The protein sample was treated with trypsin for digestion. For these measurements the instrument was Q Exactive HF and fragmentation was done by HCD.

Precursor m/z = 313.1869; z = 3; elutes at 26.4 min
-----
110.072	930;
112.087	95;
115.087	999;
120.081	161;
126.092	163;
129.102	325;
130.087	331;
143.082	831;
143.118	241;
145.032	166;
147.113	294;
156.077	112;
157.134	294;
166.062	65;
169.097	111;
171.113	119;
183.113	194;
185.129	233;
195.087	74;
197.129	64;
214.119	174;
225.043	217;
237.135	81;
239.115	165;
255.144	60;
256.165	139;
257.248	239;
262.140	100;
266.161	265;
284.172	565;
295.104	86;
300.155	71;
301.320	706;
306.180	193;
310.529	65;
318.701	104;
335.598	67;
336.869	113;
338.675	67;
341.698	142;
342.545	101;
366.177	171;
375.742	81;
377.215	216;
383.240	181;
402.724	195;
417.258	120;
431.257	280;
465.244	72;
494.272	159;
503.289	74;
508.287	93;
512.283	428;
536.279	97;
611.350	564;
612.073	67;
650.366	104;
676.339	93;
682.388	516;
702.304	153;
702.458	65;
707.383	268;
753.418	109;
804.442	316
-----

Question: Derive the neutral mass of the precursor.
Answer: 936.539 Da, i.e. (m/z − 1.00728) × 3.

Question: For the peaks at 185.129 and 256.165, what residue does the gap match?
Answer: Gap 71.036: alanine (A), residue mass 71.037.

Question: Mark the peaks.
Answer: y1 147.113 | y2 284.172 | y3 383.240 | y4 512.283 | y5 611.350 | y5++ 306.180 | y6 682.388 | y6++ 341.698 | y7 753.418 | y7++ 377.215 | b2 185.129 | b3 256.165 | y1-H2O 129.102 | y1-NH3 130.087 | y2-H2O 266.161 | y4-H2O 494.272 | a2 157.134 | int. AAA 214.119 | int. AVE 300.155 | int. EVH 366.177 | int. VEVH 465.244 | immonium H 110.072

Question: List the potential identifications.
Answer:
* IAAAVEVHK (prob. 0.99)

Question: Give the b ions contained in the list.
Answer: b2 and b3.

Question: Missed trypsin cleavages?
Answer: Count: 0.